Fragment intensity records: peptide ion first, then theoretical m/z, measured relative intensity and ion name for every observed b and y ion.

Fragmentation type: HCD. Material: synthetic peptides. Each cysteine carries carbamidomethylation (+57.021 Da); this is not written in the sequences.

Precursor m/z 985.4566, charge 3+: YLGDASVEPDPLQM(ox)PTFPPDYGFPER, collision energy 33
175.119	27	y1
277.155	7	b2
401.214	22	y3
449.203	10	b4
490.727	15	y8(2+)
520.240	8	b5
539.254	44	y9(2+)
711.838	7	y12(2+)
768.367	43	y6
835.383	7	b8
883.394	9	y7
980.447	28	y8
1047.463	9	b10
1077.500	100	y9
1224.568	29	y10
1422.669	63	y12

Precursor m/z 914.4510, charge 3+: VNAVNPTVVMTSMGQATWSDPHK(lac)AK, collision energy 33
147.113	13	y1
214.119	61	b2
285.156	89	b3
384.224	10	b4
418.266	14	y3
555.325	6	y4
652.378	100	y5
767.405	5	y6
854.437	22	y7
924.424	9	y16(2+)
1040.516	18	y8
1122.543	7	y20(2+)
1141.564	23	y9
1212.601	18	y10
1213.625	9	b12
1397.681	22	y12
1615.753	14	y14
1716.801	10	y15
1847.841	10	y16

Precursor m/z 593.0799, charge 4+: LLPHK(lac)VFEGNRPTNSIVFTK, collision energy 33
147.113	28	y1
227.175	37	b2
248.160	53	y2
254.162	1	b6(3+)
331.205	1	b5(2+)
380.739	2	b6(2+)
395.229	47	y3
461.287	2	b4
494.297	25	y4
503.782	1	y9(2+)
581.833	1	y10(2+)
607.381	3	y5
638.854	4	y11(2+)
661.403	7	b5
667.365	45	y12(2+)
682.378	4	b11(2+)
682.697	61	y17(3+)
694.413	3	y6
715.048	100	y18(3+)
731.886	35	y13(2+)
752.743	3	y19(3+)
760.472	11	b6
805.420	45	y14(2+)
808.456	1	y7
838.449	2	b14(2+)
854.954	44	y15(2+)
881.965	4	b15(2+)
907.540	3	b7
909.504	1	y8
955.013	56	y16(2+)
1006.557	11	y9
1023.542	10	y17(2+)
1333.722	1	y12
1462.765	3	y13
1609.833	2	y14